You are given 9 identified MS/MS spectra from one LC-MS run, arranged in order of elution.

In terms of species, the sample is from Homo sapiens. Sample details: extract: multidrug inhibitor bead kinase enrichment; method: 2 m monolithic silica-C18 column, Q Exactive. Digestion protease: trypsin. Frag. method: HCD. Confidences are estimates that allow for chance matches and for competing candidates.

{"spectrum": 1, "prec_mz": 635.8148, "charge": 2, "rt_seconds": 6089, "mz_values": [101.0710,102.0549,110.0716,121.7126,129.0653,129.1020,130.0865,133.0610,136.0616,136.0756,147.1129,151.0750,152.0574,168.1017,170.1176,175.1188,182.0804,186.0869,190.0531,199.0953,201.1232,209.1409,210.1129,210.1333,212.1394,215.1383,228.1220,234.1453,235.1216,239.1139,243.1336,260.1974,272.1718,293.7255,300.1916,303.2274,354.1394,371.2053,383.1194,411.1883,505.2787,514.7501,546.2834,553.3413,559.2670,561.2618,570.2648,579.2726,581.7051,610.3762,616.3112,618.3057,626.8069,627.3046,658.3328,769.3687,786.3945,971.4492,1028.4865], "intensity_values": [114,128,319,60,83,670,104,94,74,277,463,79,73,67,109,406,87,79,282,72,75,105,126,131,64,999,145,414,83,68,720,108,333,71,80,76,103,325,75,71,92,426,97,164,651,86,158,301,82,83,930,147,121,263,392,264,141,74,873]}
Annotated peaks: a2 at 215.1383, y10 at 1028.4865, b2 at 243.1336, y1-H2O at 129.1020, y5 at 559.2670, y1 at 147.1129, y10 2+ at 514.7501, y2 at 234.1453, y6 at 658.3328, y3 at 371.2053, immonium H at 110.0716, y11 2+ at 579.2726, precursor-NH3 2+ at 627.3046, y11-H2O 2+ at 570.2648, y7 at 786.3945, immonium E at 102.0549, precursor-H2O 2+ at 626.8069, immonium Q at 101.0710, y1-NH3 at 130.0865, internal GQ at 186.0869
Peptide matches: {"LEGGQQVGMHSK": "99%"}
PTMs: none
Theoretical neutral mass: 1269.6136 Da
Neutral mass: 1269.615 Da
Order taken from the database: G3-Q5, G8-M9

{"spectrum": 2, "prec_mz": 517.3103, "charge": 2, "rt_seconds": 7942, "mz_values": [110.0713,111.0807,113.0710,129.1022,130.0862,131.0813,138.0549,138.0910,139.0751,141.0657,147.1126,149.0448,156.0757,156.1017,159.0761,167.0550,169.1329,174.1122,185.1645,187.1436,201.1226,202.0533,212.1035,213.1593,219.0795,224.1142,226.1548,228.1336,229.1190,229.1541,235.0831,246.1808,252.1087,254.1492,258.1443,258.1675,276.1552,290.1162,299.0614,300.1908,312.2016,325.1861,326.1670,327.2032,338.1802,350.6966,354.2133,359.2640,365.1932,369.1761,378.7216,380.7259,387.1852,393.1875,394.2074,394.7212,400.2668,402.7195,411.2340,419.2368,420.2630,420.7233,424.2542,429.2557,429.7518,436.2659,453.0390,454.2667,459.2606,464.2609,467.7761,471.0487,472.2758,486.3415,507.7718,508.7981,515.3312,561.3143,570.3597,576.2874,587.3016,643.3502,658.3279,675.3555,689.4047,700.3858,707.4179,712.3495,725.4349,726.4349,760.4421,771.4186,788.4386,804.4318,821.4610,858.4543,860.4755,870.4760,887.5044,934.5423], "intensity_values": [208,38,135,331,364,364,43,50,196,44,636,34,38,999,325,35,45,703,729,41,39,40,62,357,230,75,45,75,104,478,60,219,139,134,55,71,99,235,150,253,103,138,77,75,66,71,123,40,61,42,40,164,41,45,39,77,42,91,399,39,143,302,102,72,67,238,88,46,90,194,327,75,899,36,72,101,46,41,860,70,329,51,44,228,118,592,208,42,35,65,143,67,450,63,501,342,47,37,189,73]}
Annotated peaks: y5 at 570.3597, a2 at 185.1645, y1 at 147.1126, y7 at 821.4610, y2-NH3 at 229.1541, b7 at 788.4386, y7 2+ at 411.2340, y1-NH3 at 130.0862, b2 at 213.1593, y1-H2O at 129.1022, y8 2+ at 467.7761, a4 at 436.2659, b6 at 675.3555, y2 at 246.1808, immonium H at 110.0713, y6 at 707.4179, b4 at 464.2609, b8 at 887.5044, a7 at 760.4421, internal NH at 252.1087, internal PNI at 325.1861, y6 2+ at 354.2133, internal PNIV at 424.2542, precursor-NH3 2+ at 508.7981, y7-NH3 2+ at 402.7195, y8-NH3 2+ at 459.2606, b7 2+ at 394.7212, internal NH-CO at 224.1142, b3 at 327.2032, internal LN at 228.1336, y8 at 934.5423, b7-NH3 at 771.4186, b6 2+ at 338.1802, y7-NH3 at 804.4318, internal PN at 212.1035, internal LNH at 365.1932, b6-NH3 at 658.3279, b5 at 561.3143, y3 at 359.2640, b8-NH3 at 870.4760
Peptide matches: {"VLNHPNIVK": "99%"}
PTMs: none
Theoretical neutral mass: 1032.6080 Da
Neutral mass: 1032.606 Da
Order taken from the database: none

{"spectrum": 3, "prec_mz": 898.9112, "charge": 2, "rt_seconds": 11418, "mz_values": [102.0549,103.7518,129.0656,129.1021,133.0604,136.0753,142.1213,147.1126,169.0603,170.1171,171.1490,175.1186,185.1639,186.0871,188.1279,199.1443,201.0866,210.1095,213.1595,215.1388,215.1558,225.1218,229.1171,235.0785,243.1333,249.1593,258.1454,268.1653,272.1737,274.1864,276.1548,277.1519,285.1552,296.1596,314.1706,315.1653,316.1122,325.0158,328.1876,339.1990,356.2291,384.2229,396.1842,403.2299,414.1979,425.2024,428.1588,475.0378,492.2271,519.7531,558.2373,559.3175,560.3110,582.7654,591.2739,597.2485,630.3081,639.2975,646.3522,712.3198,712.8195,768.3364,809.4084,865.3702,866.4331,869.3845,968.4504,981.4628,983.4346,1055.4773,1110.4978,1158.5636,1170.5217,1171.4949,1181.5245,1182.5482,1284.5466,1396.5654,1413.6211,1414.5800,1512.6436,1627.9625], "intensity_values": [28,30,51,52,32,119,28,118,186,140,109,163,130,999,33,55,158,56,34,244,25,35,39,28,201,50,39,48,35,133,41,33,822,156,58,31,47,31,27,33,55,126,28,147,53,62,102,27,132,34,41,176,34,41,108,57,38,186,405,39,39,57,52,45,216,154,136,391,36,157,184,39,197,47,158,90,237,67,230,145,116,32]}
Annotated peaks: b2 at 186.0871, b3 at 285.1552, y11 at 1284.5466, y10 at 1170.5217, y5 at 639.2975, b2-NH3 at 169.0603, y9 at 1055.4773, y7 at 869.3845, y8 at 968.4504, y4 at 492.2271, b4 at 384.2229, y1 at 147.1126, y13 at 1512.6436, internal VV-CO at 171.1490, y12-NH3 at 1396.5654, y6 at 768.3364, a4 at 356.2291, internal VV at 199.1443, y1-H2O at 129.1021, y2 at 276.1548, y2-H2O at 258.1454, internal VE at 229.1171, immonium E at 102.0549, internal VVE at 328.1876
Peptide matches: {"GQVVENN(deam)SVTEFSEEK": "98%"}
PTMs: deamidation on N7
Theoretical neutral mass: 1795.8112 Da
Neutral mass: 1795.808 Da
Order taken from the database: G1-Q2, S13-E14

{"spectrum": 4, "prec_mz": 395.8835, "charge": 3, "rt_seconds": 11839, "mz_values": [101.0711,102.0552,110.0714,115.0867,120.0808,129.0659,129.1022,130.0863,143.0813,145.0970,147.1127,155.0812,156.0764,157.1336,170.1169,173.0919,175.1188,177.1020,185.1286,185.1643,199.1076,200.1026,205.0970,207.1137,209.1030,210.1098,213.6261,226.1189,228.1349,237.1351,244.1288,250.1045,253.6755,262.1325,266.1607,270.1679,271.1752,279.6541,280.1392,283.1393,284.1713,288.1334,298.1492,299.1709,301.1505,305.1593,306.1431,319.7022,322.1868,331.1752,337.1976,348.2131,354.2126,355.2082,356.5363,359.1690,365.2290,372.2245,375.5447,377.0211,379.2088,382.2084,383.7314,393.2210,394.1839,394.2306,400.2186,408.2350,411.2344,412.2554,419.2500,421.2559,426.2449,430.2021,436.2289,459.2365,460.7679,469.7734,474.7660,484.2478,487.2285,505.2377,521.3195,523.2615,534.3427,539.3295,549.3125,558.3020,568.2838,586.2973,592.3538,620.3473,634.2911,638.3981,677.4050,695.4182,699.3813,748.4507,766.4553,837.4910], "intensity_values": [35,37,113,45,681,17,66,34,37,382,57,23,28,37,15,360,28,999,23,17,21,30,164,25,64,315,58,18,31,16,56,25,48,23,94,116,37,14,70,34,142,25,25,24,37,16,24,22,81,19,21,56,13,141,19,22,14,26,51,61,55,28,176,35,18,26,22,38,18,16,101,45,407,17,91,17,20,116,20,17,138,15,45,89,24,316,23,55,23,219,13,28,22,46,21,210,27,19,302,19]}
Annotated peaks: immonium F at 120.0808, y4 at 426.2449, y5 at 539.3295, y8 at 766.4553, y7 at 695.4182, y8 2+ at 383.7314, y2 at 284.1713, y3 at 355.2082, y5 2+ at 270.1679, y10 2+ at 469.7734, immonium H at 110.0714, y9 2+ at 419.2500, y2-H2O at 266.1607, internal AAH at 280.1392, y1-H2O at 129.1022, y4 2+ at 213.6261, y1 at 147.1127, internal TAA at 244.1288, y7 2+ at 348.2131, y6 at 638.3981, y4-H2O at 408.2350, internal TAAG at 301.1505, internal LAAH at 393.2210, y1-NH3 at 130.0863, internal AGV at 228.1349, internal AAG at 200.1026, internal AAGV at 299.1709, y6 2+ at 319.7022, y3-H2O at 337.1976, y10-H2O 2+ at 460.7679, y9 at 837.4910, internal TAA-H2O at 226.1189
Peptide matches: {"(carb)-GFTAAGVLAAHK": "99%"}
PTMs: carbamylation on the N-terminus
Theoretical neutral mass: 1184.6302 Da
Neutral mass: 1184.629 Da
Order taken from the database: G1-F2

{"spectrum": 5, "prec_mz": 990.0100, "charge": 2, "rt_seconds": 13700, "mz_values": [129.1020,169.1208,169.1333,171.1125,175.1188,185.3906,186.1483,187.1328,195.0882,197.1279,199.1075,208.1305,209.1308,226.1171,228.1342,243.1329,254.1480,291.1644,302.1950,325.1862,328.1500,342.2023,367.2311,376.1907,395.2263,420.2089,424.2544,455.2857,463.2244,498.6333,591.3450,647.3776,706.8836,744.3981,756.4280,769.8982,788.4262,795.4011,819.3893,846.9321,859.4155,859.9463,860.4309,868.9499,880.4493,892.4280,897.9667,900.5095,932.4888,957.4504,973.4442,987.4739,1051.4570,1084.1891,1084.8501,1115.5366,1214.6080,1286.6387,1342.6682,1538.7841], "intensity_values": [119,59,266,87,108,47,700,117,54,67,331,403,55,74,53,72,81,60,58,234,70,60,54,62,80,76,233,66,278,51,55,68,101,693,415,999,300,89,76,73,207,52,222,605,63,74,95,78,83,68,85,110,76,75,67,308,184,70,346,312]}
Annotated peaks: y15 2+ at 769.8982, y7 at 744.3981, y17 2+ at 868.9499, y13 at 1342.6682, internal PT at 199.1075, y15 at 1538.7841, y10 at 1115.5366, y4 at 463.2244, internal PV-CO at 169.1333, internal PVGA at 325.1862, internal PVGAV at 424.2544, y17-NH3 2+ at 860.4309, y8 at 859.4155, y11 at 1214.6080, y9 at 987.4739, y1 at 175.1188, internal AV at 171.1125, internal PVG at 254.1480, internal PTPV at 395.2263, b2 at 243.1329, internal PV at 197.1279, y3 at 376.1907, internal VQ at 228.1342, y17-H2O 2+ at 859.9463
Peptide matches: {"Q(deam)LPTPVGAVQQDPALSSNR": "99%"}
PTMs: deamidation on Q1
Theoretical neutral mass: 1978.0120 Da
Neutral mass: 1978.005 Da
Order taken from the database: Q1-L2, P3-T4, P5-V6, G7-A8, P13-L15, S17-N18

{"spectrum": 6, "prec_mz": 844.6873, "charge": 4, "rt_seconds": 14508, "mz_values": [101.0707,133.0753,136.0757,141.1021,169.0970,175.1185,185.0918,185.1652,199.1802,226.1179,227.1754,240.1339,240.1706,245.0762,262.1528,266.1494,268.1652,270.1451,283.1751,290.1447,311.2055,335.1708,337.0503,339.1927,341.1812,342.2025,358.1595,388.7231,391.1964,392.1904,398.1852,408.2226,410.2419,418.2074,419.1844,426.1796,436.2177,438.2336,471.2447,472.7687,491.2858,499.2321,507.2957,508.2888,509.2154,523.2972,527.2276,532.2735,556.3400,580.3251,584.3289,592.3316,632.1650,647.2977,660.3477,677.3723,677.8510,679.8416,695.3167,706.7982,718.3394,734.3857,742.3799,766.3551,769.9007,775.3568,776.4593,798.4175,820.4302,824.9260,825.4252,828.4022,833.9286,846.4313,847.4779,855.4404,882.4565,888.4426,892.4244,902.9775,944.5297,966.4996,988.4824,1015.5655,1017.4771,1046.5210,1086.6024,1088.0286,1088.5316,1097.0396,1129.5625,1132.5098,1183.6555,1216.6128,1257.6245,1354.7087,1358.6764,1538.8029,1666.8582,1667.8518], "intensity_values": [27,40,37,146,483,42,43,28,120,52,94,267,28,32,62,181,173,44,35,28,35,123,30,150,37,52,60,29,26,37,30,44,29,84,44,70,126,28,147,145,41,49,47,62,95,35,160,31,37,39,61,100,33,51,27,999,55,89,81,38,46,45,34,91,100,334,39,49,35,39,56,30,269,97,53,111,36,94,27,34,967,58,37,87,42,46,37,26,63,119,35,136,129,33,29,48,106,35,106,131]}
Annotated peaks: y7 at 677.3723, y10 at 944.5297, internal AP at 169.0970, b18 2+ at 833.9286, internal PAA at 240.1339, internal APP at 266.1494, internal LGP at 268.1652, internal PPAC(cam)T at 527.2276, y7 2+ at 339.1927, internal AP-CO at 141.1021, y10 2+ at 472.7687, b18 iso1 at 1667.8518, y13 at 1183.6555, b23 2+ at 1097.0396, y18 2+ at 855.4404, b18 at 1666.8582, y13 2+ at 592.3316, y18-H2O 2+ at 846.4313, y11 at 1015.5655, internal PPAC(cam) at 426.1796, b23-NH3 2+ at 1088.5316, y5 2+ at 262.1528, y11 2+ at 508.2888, b21 2+ at 966.4996, b18-NH3 2+ at 825.4252, y9 at 847.4779, b3 at 226.1179, b17 2+ at 798.4175, internal PQLAP at 507.2957, b22 2+ at 1046.5210, internal TPA at 270.1451, internal PAAPA at 408.2226, internal PS at 185.0918, y1 at 175.1185, b18-H2O 2+ at 824.9260, y6 at 580.3251, y12 at 1086.6024, internal SPGV at 341.1812, b5-H2O at 392.1904, b19 2+ at 882.4565, y5 at 523.2972, b26 2+ at 1216.6128, internal PQLA at 410.2419, b14 at 1257.6245, y8 2+ at 388.7231, internal PSPGV at 438.2336, y7-NH3 at 660.3477, a2 at 101.0707, b23-H2O 2+ at 1088.0286
Peptide matches: {"GAPSPGVLGPHASEPQLAPPAC(cam)TPAAPAVPGPPGPR": "98%"}
PTMs: carbamidomethylation on C22
Theoretical neutral mass: 3374.7194 Da
Neutral mass: 3374.720 Da
Order taken from the database: G1-P3, S4-E14, P15-L17, P20-A21, P32-P35

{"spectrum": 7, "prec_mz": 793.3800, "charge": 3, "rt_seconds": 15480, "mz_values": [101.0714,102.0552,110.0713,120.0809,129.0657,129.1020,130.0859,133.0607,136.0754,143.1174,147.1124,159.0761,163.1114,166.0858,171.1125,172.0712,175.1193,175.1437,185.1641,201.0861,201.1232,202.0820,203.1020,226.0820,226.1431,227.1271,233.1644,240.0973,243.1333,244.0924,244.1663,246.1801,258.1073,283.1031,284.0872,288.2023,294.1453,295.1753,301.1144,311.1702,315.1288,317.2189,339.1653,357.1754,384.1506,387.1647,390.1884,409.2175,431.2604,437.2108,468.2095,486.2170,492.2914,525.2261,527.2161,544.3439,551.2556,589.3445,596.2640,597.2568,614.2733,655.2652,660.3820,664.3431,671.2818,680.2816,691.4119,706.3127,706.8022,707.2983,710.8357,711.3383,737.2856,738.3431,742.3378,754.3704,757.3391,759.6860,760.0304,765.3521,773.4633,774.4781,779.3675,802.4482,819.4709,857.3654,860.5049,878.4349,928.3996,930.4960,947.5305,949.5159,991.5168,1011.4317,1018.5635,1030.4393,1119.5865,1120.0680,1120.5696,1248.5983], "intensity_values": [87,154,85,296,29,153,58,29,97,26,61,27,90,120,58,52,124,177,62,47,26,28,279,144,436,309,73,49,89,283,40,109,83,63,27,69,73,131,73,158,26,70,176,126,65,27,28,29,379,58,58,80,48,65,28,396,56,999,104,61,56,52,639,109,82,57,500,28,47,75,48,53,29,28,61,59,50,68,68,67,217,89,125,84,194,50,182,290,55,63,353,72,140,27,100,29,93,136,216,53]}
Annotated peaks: y5 at 589.3445, y6 at 660.3820, y9 at 947.5305, immonium F at 120.0809, b2 at 244.0924, y7 at 773.4633, y8 at 860.5049, b3-H2O at 339.1653, a1 at 102.0552, b2-H2O at 226.0820, y5 2+ at 295.1753, b3 at 357.1754, y1 at 175.1193, b6-H2O at 596.2640, y10 at 1018.5635, immonium Q at 101.0714, internal EGA at 258.1073, b4 at 486.2170, y2 at 288.2023, b5-H2O at 525.2261, y9-NH3 at 930.4960, b6-NH3 at 597.2568, b7 at 742.3378, b4-H2O at 468.2095, b6 at 614.2733, b9 at 928.3996, b8 at 857.3654, internal EGA-H2O at 240.0973, y4 at 492.2914, b10-H2O at 1011.4317, internal AQD at 315.1288
Peptide matches: {"ENIEGAQDATENSASSLAPGFIR at M+1": "90%"}
PTMs: none
Theoretical neutral mass: 2376.1193 Da
Neutral mass: 2377.118 Da (M+1 peak)
Order taken from the database: E1-N2, G5-A6, T10-S13, G20-F21

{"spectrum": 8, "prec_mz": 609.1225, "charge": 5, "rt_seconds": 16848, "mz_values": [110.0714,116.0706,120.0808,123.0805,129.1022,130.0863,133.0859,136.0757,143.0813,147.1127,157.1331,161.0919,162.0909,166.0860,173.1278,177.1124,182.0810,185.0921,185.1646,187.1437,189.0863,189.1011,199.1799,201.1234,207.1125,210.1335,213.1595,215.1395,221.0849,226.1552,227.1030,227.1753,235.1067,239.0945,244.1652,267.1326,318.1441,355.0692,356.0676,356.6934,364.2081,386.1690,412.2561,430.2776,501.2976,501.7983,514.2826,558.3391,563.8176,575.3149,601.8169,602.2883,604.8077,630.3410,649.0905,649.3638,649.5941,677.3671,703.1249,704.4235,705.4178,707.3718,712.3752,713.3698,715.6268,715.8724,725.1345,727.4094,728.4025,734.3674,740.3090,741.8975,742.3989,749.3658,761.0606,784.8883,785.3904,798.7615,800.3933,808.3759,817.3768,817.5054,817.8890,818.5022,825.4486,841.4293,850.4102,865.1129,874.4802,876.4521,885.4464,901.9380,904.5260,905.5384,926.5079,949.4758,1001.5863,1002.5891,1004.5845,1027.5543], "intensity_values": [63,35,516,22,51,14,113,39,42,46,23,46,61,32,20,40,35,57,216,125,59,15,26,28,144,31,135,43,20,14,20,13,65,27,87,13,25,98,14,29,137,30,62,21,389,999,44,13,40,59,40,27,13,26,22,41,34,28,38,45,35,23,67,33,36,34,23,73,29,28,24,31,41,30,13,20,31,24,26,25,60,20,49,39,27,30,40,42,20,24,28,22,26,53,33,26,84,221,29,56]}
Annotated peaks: immonium F at 120.0808, a2 at 207.1125, y2 at 244.1652, y6 at 712.3752, b2 at 235.1067, immonium H at 110.0714, y4 at 412.2561, y5 at 575.3149, y9 at 1027.5543, y1-H2O at 129.1022, y1 at 147.1127, y9 2+ at 514.2826, y24 3+ at 865.1129, y14 2+ iso1 at 742.3989, y10 2+ at 563.8176, immonium Y at 136.0757, y8 at 926.5079, y14 2+ at 741.8975, y23 3+ at 841.4293, y6 2+ at 356.6934, y7 at 825.4486, b18-H2O 2+ at 949.4758, b3-H2O at 318.1441, b17 2+ at 901.9380, y1-NH3 at 130.0863, y2-H2O at 226.1552
Peptide matches: {"FSTLAELVHHHSTVADGLVTTLHYPAPK": "99%"}
PTMs: none
Theoretical neutral mass: 3040.5771 Da
Neutral mass: 3040.576 Da
Order taken from the database: F1-S2, T3-L4, E6-V14, A15-G17, P25-A26

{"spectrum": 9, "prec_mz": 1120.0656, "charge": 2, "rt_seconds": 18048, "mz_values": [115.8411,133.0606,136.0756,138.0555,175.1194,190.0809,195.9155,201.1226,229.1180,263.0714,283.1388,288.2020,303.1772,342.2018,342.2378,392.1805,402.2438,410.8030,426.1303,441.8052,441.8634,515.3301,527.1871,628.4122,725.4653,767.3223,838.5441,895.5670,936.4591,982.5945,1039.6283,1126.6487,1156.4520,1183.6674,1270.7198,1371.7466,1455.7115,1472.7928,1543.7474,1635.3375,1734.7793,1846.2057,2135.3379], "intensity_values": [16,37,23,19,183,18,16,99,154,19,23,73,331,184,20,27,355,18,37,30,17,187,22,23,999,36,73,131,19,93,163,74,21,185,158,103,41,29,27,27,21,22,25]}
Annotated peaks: y6 at 725.4653, y3 at 402.2438, y2 at 303.1772, y4 at 515.3301, y12 at 1183.6674, b3 at 342.2018, y1 at 175.1194, y10 at 1039.6283, y13 at 1270.7198, b2 at 229.1180, y8 at 895.5670, y14 at 1371.7466, a2 at 201.1226, y9 at 982.5945, y11 at 1126.6487, y7 at 838.5441, internal YDM(ox) at 426.1303, b6 at 767.3223, y15 at 1472.7928, internal IYD at 392.1805, immonium Y at 136.0756, y5 at 628.4122
Peptide matches: {"DLIYDM(ox)TTSGSGSGLPLLVQR": "99%"}
PTMs: oxidation on M6
Theoretical neutral mass: 2238.1202 Da
Neutral mass: 2238.117 Da
Order taken from the database: D1-L2, Y4-M6